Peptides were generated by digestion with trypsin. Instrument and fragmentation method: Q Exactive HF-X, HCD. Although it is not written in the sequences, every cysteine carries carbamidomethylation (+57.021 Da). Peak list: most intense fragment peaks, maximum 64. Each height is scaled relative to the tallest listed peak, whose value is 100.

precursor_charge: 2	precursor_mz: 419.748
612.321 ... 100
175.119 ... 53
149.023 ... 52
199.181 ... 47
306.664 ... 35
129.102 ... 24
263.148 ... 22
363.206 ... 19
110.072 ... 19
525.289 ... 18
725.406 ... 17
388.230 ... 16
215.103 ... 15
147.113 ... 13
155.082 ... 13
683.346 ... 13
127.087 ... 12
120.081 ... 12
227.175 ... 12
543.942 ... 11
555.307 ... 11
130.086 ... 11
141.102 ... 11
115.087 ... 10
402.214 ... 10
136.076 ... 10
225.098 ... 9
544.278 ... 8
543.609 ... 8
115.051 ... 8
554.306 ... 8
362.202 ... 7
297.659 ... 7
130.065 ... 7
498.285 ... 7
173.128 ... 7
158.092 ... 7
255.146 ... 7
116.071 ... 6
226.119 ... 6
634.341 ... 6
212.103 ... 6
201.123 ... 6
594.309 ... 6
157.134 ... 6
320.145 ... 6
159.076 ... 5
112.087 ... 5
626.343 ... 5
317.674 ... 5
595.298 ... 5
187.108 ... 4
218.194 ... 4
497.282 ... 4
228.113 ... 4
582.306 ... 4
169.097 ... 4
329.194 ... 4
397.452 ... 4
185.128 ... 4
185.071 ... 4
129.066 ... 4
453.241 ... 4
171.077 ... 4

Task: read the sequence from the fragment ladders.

Precursor m/z 419.748 at 2+ works out to 837.481 Da neutral mass.

Start at 19.018 (water plus a proton) and follow the y series from the C-terminus:
y1 175.119: +156.101 = R
y3 388.230: +213.111 = a gap that may be G + R, or N + V (this step gives no order)
y4 525.289: +137.059 = H
y5 612.321: +87.032 = S
y6 725.406: +113.085 = L/I
Difference between MH+ and the last y ion: 113.08 = L/I

These singly charged ions give only part of the sequence: LLSH[213.111]R. I and L are not distinguished.

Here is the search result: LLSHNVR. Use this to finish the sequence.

NV weighs 213.111, for the gap of 213.111.
Its calculated mass is 837.482 Da, and the precursor gives 837.481.

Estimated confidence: high
Peak annotations: 612.321 y5, 175.119 y1, 199.181 a2, 306.664 y5^2+, 263.148 y4^2+, 363.206 y6^2+, 110.072 H immonium, 525.289 y4, 725.406 y6, 388.230 y3, 227.175 b2, 225.098 int SH, 297.659 y5-H2O^2+, 173.128 int LS-CO, 158.092 y1-NH3, 201.123 int LS, 594.309 y5-H2O, 112.087 R-NH3 immonium, 595.298 y5-NH3